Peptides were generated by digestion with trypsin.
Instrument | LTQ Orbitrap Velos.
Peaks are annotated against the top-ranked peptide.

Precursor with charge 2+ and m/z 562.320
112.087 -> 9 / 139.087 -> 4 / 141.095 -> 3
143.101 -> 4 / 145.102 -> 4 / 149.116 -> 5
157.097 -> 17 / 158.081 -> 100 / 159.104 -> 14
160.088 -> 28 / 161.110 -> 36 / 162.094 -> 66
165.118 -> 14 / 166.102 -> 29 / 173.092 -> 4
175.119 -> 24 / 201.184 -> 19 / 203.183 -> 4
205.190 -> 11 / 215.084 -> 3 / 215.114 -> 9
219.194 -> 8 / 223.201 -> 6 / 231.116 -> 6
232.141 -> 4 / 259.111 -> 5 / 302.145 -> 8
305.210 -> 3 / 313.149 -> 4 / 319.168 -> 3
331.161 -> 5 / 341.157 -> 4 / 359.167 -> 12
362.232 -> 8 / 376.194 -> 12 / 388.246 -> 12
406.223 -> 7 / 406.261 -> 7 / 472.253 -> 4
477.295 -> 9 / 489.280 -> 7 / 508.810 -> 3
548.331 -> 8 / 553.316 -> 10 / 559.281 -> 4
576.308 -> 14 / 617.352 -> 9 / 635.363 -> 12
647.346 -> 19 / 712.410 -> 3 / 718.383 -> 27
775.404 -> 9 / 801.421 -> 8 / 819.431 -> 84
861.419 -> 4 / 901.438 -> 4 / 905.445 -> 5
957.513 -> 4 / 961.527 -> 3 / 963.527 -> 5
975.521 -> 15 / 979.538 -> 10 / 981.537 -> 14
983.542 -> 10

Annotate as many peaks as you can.
175.119 = y1 | 232.141 = y2 | 319.168 = y3 | 376.194 = y4 | 489.280 = y5 | 576.308 = y6 | 647.346 = y7 | 718.383 = y8 | 406.261 = b1 | 477.295 = b2 | 548.331 = b3 | 635.363 = b4 | 215.114 = y2-NH3 | 302.145 = y3-NH3 | 359.167 = y4-NH3 | 472.253 = y5-NH3 | 559.281 = y6-NH3 | 617.352 = b4-H2O | 553.316 = prec-H2O++ | 112.087 = imm. R-NH3 | 305.210 = tag ion

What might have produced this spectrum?
[iTRAQ8plex]-TAASLGSGR
Match confidence: 0.99

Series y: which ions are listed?
y1, y2, y3, y4, y5, y6, y7 and y8.

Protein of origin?
Uncharacterized protein (PHATR_46710, B5Y3J4), residues 326 to 334.

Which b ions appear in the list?
b1, b2, b3 and b4.